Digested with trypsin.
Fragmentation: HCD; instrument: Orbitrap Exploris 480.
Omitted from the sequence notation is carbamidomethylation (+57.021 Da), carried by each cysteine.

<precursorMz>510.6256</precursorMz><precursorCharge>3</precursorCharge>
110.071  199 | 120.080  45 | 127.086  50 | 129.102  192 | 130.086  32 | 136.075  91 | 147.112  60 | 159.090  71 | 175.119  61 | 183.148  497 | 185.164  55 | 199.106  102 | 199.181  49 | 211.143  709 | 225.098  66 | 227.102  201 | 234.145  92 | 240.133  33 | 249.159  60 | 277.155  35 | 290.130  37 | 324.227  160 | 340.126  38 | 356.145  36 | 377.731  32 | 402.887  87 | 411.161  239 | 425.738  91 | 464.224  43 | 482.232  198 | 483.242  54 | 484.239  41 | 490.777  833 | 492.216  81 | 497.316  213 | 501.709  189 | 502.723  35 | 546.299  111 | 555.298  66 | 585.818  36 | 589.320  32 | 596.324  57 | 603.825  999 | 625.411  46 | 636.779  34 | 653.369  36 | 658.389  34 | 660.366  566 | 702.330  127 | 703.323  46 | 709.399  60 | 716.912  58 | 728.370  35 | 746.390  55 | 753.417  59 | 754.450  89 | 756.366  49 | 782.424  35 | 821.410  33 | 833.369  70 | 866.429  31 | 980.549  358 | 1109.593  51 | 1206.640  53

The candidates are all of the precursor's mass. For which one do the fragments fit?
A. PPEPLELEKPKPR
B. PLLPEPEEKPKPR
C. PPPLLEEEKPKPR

Answer: B
Matched b and y ions: 7 for A, 16 for B and 7 for C.

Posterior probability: 99%
Peak assignments: 175.119 (y1), 183.148 (a2), 199.106 (internal-PE-CO), 211.143 (b2), 227.102 (internal-PE), 249.159 (y4++), 324.227 (b3), 356.145 (internal-EPE), 377.731 (y6++), 402.887 (y10+++), 484.239 (internal-PEEK), 490.777 (y8++), 497.316 (y4), 555.298 (y9++), 603.825 (y10++), 625.411 (y5), 660.366 (y11++), 716.912 (y12++), 754.450 (y6), 980.549 (y8), 1109.593 (y9), 1206.640 (y10)